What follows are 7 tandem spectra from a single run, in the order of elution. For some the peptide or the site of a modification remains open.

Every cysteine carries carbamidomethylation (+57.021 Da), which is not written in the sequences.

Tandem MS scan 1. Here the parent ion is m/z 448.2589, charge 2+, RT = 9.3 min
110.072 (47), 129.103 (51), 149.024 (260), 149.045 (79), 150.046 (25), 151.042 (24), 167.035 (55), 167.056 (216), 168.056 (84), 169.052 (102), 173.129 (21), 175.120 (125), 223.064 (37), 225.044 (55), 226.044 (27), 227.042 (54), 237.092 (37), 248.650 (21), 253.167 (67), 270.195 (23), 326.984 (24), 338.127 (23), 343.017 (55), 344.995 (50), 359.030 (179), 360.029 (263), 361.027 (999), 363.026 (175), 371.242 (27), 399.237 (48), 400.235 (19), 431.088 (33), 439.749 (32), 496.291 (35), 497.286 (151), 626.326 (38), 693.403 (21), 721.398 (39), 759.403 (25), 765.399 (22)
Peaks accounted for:
| m/z | ion |
|---|---|
| 175.12 | y1 +R |
| 400.24 | y3 +PQ |
| 497.29 | y4 +P |
| 626.33 | y5 +E |
| 270.20 | b2 +IR |
| 399.24 | b3 +E |
| 496.29 | b4 +P |
| 248.65 | b4++ |
| 721.40 | b6 +PQ |
| 765.40 | y6-NH3 |
| 253.17 | b2-NH3 |
| 371.24 | a3 |
| 439.75 | prec-NH3++ |
Sequences that fit:
1. IREPPQR - 0.50

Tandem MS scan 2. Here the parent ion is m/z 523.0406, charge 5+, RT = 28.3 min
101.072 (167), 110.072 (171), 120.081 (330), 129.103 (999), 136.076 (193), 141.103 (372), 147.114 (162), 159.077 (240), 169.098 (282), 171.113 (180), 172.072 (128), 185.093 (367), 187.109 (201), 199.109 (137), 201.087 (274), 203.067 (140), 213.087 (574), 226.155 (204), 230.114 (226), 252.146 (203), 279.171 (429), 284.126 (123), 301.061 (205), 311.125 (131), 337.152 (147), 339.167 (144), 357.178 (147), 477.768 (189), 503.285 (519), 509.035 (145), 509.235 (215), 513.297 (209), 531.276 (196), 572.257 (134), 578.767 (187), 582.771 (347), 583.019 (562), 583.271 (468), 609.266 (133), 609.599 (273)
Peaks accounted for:
| m/z | ion |
|---|---|
| 147.11 | y1 +K |
| 503.29 | y5 |
| 252.15 | y5++ |
| 169.10 | b2 +AP |
| 284.13 | b3 +D |
| 129.10 | y1-H2O |
| 141.10 | a2 |
| 101.07 | immonium Q |
| 110.07 | immonium H |
Sequences that fit:
1. APDPKENGSSVDRMDHDEQPASTK - 0.60

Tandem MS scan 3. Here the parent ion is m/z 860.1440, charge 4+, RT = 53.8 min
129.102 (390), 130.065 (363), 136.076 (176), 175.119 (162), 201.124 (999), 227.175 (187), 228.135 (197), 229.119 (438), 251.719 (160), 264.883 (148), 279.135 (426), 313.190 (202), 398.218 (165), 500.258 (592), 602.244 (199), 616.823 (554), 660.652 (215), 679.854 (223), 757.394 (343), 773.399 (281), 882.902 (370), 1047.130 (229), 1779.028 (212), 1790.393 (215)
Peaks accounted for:
| m/z | ion |
|---|---|
| 175.12 | y1 +R |
| 500.26 | y5 |
| 757.39 | y8 +GTV |
| 616.82 | y12++ |
| 882.90 | y17++ |
| 660.65 | y19+++ +SK |
| 229.12 | b2 +DL |
| 201.12 | a2 |
| 313.19 | PSK internal |
| 136.08 | immonium Y |
Sequences that fit:
1. DLASNDFHGSELGDSKSNSEDYPSKGTVPGGNR - 0.60

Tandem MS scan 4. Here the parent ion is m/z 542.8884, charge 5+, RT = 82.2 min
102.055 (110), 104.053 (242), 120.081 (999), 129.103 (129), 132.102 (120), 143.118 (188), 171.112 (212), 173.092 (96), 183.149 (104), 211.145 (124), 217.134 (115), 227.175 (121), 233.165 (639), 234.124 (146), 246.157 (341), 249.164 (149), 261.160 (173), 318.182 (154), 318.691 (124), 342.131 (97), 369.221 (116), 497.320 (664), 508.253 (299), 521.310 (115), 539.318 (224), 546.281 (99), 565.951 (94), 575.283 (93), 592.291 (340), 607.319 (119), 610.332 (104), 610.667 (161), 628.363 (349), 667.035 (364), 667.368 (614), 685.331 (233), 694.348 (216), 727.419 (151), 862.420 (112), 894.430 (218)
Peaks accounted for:
| m/z | ion |
|---|---|
| 497.32 | y4 |
| 249.16 | y4++ |
| 628.36 | y5 +M |
| 261.16 | b2 +IF |
| 129.10 | y1-H2O |
| 233.17 | a2 |
| 342.13 | PDE internal |
| 102.06 | immonium E |
| 104.05 | immonium M |
| 120.08 | immonium F |
Sequences that fit:
1. IFPDEIHTFGDKPLEPFVMPPRK - 0.60

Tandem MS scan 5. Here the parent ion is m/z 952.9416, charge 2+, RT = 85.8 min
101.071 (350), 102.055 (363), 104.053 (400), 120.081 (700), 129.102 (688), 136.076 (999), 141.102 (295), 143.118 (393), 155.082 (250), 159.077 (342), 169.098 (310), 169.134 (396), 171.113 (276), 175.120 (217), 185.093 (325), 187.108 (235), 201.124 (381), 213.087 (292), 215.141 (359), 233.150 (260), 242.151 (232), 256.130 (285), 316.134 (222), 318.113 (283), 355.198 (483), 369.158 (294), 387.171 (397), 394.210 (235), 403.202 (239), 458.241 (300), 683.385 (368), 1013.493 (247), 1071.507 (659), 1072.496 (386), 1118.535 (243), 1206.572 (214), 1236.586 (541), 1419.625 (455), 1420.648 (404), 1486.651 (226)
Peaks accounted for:
| m/z | ion |
|---|---|
| 175.12 | y1 +R |
| 159.08 | b2 +TG |
| 256.13 | b3 +P |
| 355.20 | b4 +V |
| 104.05 | immonium M |
Sequences that fit:
1. TGPVMDGDCRSSPVDRR - 0.55
2. LGAENSLDDAVTATSDGTAP - 0.15
Different peptides fit this precursor.

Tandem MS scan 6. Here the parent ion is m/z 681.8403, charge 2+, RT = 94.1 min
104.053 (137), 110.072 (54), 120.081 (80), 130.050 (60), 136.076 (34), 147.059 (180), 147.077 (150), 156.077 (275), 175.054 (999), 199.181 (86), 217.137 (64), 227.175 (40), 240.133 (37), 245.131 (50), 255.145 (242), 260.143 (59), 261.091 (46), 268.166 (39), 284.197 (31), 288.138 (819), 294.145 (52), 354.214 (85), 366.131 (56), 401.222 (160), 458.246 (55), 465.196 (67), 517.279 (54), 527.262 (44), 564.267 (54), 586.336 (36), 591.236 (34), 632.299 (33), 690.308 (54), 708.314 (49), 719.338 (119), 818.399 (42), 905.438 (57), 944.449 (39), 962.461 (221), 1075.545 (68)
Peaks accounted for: no ion series assigned
Sequences that fit: none found

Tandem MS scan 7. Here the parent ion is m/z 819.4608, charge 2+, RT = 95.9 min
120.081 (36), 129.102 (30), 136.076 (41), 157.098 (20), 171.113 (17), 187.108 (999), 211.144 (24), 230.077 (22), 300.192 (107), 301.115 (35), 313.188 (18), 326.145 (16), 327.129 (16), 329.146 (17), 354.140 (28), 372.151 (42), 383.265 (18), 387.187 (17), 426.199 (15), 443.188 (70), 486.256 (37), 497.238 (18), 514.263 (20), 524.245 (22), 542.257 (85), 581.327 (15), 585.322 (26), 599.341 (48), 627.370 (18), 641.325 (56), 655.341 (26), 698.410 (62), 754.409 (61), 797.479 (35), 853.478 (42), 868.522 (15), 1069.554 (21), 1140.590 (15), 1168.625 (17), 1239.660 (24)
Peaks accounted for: no ion series assigned
Sequences that fit: no reliable match

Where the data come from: organism=Marchantia polymorpha. For digestion, trypsin was used. Mass spectrometer Q Exactive, fragmentation HCD.